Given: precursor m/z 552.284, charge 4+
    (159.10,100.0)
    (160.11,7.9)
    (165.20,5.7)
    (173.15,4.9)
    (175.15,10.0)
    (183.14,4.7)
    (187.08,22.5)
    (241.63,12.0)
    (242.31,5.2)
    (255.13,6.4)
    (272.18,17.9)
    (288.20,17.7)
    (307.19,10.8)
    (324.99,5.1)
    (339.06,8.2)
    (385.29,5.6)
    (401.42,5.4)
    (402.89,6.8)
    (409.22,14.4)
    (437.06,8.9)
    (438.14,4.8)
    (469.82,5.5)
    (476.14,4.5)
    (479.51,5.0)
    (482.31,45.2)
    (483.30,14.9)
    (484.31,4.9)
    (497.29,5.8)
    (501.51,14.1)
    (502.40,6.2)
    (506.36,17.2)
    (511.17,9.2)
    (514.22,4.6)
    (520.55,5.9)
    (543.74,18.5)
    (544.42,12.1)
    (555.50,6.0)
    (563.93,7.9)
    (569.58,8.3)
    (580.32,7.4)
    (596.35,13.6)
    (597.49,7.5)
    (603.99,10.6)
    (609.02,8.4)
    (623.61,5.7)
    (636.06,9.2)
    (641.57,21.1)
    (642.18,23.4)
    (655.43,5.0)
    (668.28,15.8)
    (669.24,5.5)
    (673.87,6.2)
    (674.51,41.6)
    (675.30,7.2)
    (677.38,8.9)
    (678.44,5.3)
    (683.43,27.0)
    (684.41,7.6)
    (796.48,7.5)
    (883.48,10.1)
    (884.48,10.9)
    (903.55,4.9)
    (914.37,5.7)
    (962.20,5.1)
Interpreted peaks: 175.15: y1, 272.18: y2, 385.29: y3, 482.31: y4, 241.63: y4^2+, 596.35: y5, 683.43: y6, 796.48: y7, 883.48: y8, 187.08: b2, 255.13: y2-NH3, 159.10: a2, 674.51: y18^3+ or y19-H3PO4^3+, 483.30: y4 M+1, 684.41: y6 M+1
Rank 1: SVPPVARSS[Phospho]PQHSLSNPLPR (0.75); else SVPPVARS[Phospho]SPQHSLSNPLPR (0.15); else S[Phospho]VPPVARSSPQHSLSNPLPR (0.05)
The fragments leave the site open.
Source protein: Serine/threonine-protein kinase tousled-like 2 (TLK2, Q86UE8)
Organism: Homo sapiens
Neutral mass: 2205.107 Da

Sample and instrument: Biological source: Homo sapiens. Conditions of this sample: strain: HEK293T; material: cell lysate, soluble fraction; genotype: overexpression of SFB-tagged TLK2 wild type; treatment: bait SFB-TLK2; time: 24 hours after transfection; medium: DMEM with 10% fetal bovine serum; extract: tandem affinity purification (streptavidin, S-protein). Instrument of acquisition: Orbitrap Fusion. MS2 resolution: low (0.5 m/z tolerance).